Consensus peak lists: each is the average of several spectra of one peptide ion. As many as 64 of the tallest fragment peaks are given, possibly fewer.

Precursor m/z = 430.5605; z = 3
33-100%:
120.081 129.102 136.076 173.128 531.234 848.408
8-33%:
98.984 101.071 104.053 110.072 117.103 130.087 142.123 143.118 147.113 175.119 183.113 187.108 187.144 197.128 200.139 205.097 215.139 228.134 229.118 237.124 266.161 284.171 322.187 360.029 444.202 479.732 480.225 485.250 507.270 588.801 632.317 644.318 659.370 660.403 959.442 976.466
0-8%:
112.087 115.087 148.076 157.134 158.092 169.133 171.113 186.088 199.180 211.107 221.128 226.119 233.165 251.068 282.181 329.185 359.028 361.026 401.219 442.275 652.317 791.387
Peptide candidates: {"ITVQGFISC(+57.02)HK": "high, 99%"}
Modified residues: carbamidomethylation on C9
Formula: C57H92N16O16S
Monoisotopic mass: 1288.6598 Da
Matched intensity: 53%
From protein: Replication restart protein PriB (priB, P07013)
Protein's organism: Escherichia coli
Stretches of unproven order: none
What each peak is: 101.071 Q immonium | 110.072 H immonium | 120.081 F immonium | 129.102 y1-H2O | 130.087 y1-NH3 | 147.113 y1 | 158.092 internal QG-CO | 186.088 internal QG | 187.144 a2 | 197.128 b2-H2O | 200.139 internal VQ-CO | 205.097 internal GF | 215.139 b2 | 228.134 internal VQ | 266.161 y2-H2O | 284.171 y2 | 329.185 internal TVQ | 444.202 y3 | 479.732 y8-H2O²⁺ | 480.225 y8-NH3²⁺ | 531.234 y4 | 588.801 y10²⁺ | 644.318 y5 | 791.387 y6 | 848.408 y7 | 959.442 y8-NH3 | 976.466 y8

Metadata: organism=Escherichia coli. Precursors were fragmented using HCD.